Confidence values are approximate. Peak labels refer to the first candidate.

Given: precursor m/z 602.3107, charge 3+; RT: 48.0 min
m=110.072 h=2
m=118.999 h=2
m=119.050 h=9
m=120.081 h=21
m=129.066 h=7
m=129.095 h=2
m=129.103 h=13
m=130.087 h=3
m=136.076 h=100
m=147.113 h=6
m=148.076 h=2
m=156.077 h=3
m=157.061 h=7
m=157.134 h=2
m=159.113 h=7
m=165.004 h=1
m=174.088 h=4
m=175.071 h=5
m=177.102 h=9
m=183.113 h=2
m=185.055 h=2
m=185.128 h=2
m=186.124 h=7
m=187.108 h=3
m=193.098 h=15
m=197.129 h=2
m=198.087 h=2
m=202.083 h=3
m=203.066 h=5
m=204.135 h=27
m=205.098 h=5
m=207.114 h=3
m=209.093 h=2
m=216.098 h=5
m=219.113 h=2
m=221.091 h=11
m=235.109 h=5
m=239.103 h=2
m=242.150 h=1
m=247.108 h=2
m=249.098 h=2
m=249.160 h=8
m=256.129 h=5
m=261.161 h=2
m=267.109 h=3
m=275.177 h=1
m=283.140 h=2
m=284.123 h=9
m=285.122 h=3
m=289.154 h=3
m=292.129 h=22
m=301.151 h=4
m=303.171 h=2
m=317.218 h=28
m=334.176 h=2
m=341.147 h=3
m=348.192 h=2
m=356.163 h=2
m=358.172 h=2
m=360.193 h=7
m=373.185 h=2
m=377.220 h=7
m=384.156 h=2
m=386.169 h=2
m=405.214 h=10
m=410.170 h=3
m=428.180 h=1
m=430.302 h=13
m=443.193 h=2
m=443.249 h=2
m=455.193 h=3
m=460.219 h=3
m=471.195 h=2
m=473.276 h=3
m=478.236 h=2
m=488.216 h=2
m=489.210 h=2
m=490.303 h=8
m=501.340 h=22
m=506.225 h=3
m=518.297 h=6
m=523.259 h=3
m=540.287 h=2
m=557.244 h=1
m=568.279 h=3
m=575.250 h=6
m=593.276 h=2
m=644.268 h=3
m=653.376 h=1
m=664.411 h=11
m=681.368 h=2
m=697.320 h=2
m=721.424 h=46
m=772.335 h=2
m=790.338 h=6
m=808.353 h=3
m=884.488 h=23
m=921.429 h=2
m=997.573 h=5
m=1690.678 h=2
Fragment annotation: immonium F 120.081, y1-H2O 129.103, y1-NH3 130.087, immonium Y 136.076, y1 147.113, AL-CO internal 157.134, y3^2 159.113, a2 175.071, GF-CO internal 177.102, b2-H2O 185.055, AL internal 185.128, y2-H2O 186.124, y2-NH3 187.108, YG-CO internal 193.098, SQ-H2O internal 198.087, b2 203.066, y2 204.135, GF internal 205.098, FS-CO internal 207.114, SQ internal 216.098, YG internal 221.091, FS internal 235.109, QL internal 242.150, b3-H2O 284.123, GFS internal 292.129, y3 317.218, LYG internal 334.176, b4-H2O 341.147, YAL internal 348.192, YGY internal 384.156, QLY internal 405.214, y4 430.302, YGYA internal 455.193, b5-H2O 488.216, y5 501.340, b5 506.225, b6-H2O 575.250, y7 721.424, b8-H2O 790.338, b8 808.353, y8 884.488, b9 921.429, y9 997.573
Hits:
  N(deam)SVGFSSQLYGYALLGK, probability 0.55
  NSVGFSSQ(deam)LYGYALLGK, probability 0.45
Localization is not certain.
Protein match: Small ribosomal subunit protein mS27 (MRPS27, Q92552)
Neutral mass: 1803.910 Da

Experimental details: The material is from Homo sapiens. Digestion: trypsin. The peptide ions were fragmented by HCD.